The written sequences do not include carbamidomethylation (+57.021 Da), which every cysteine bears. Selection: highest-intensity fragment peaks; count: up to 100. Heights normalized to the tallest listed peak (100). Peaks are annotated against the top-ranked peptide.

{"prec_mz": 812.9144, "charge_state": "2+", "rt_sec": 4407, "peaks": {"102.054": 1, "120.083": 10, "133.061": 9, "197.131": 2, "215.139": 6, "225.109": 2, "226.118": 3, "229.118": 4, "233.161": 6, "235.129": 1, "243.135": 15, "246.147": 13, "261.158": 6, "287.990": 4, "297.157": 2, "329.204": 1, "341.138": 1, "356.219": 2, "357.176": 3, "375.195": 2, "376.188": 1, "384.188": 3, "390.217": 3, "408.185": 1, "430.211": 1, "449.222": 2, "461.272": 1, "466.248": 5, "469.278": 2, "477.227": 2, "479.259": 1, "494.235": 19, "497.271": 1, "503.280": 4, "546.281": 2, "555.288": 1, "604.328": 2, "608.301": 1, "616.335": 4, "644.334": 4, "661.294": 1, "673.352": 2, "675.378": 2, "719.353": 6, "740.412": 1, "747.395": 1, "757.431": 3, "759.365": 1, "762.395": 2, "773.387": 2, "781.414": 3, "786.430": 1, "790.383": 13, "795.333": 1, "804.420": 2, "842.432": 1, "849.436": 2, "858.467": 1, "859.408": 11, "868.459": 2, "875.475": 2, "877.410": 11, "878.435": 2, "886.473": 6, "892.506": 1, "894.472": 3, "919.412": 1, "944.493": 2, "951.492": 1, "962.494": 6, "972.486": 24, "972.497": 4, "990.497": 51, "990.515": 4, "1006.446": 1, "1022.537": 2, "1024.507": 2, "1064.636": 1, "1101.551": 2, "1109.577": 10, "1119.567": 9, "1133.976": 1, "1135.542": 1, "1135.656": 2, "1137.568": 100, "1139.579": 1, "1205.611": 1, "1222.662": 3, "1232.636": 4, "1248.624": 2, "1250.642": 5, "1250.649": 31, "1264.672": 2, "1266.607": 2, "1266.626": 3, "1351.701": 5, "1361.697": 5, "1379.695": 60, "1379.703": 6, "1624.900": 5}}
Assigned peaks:
mz,ion
133.061,y1 +N
246.147,y2 +I
357.176,b4
494.235,b5 +H
719.353,b7 +PQ
790.383,b8 +A
877.410,b9 +S
990.497,b10 +L
1137.568,b11 +F
1250.649,b12 +I
1379.695,b13 +E
229.118,y2-NH3
859.408,b9-H2O
430.211,b9-H2O++
972.486,b10-H2O
1119.567,b11-H2O
1232.636,b12-H2O
1361.697,b13-H2O
1109.577,a11
1222.662,a12
1351.701,a13
215.139,internal IE-CO
226.118,internal PQ
243.135,internal IE
261.158,internal LF
297.157,internal PQA
356.219,internal IEI
384.188,internal PQAS
461.272,internal SLFI
497.271,internal PQASL
102.054,imm E
120.083,imm F
Match: DAGLHPQASLFIEIN - confident, 99%
Modified residues: none | Precursor error: -7.0 ppm | Cleavages seen: 10 of 14 | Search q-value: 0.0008

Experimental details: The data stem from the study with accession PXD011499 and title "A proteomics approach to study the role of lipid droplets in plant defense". In terms of species, the sample is from Arabidopsis thaliana. Conditions of this sample: material: leaf lipid droplets. Peptides were generated by digestion with trypsin. Data were collected on TripleTOF 5600.